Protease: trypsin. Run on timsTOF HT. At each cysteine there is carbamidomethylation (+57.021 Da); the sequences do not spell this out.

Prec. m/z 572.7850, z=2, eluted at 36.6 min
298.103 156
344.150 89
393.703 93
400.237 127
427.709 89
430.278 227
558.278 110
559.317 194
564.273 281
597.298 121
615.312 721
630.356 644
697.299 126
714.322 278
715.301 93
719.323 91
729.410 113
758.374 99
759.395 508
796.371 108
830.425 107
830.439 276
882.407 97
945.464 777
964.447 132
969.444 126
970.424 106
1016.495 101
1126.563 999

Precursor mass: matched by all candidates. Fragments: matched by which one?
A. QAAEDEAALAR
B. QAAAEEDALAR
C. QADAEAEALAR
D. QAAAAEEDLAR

Pick C, QADAEAEALAR. Matches among the b and y ions: 5 for A, 4 for B, 8 for C and 2 for D.

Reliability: 99%
Marked peaks:
ion	m/z
b3-NH3	298.103
y4	430.278
y5	559.317
precursor-NH3++	564.273
y6	630.356
b7	715.301
y7	759.395
y8	830.439
y9	945.464
y10	1016.495